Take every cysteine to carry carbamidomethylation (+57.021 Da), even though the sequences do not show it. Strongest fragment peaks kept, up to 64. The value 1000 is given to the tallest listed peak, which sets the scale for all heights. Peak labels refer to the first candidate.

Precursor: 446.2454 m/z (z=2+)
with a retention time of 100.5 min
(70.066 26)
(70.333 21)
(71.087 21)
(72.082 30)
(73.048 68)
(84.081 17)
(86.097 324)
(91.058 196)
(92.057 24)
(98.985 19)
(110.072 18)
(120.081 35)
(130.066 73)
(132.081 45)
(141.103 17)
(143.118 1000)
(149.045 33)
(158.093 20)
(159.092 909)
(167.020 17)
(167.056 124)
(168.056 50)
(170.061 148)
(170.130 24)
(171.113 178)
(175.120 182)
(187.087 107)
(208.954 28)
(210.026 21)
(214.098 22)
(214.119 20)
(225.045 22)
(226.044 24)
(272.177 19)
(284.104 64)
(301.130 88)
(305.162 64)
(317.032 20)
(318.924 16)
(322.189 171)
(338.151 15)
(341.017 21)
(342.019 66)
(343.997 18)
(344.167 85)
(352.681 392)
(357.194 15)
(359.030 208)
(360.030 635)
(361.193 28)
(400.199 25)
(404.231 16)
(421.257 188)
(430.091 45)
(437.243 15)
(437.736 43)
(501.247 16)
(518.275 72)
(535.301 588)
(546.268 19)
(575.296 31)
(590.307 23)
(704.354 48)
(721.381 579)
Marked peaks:
imm V	72.08
imm L/I	86.10
imm F	120.08
a2	143.12
y1-NH3	158.09
imm W	159.09
b2	171.11
y1	175.12
internal-NV	214.12
internal-WN	301.13
y2-NH3	305.16
y2	322.19
y5-NH3^2	352.68
b3	357.19
y5^2	361.19
internal-WNV	400.20
y3-NH3	404.23
y3	421.26
p-H2O^2	437.24
p-NH3^2	437.74
y4-NH3	518.28
y4	535.30
y5-NH3	704.35
y5	721.38
First choice: GLWNVFR
Estimated probability: 0.99
Theoretical neutral mass: 890.4763 Da
Precursor error: -0.0 ppm
Explained intensity: 67%
Bond coverage: 5 of 6
Order not shown by the fragments: G1-L2

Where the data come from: Peptides were generated by digestion with trypsin. The instrument was Q Exactive.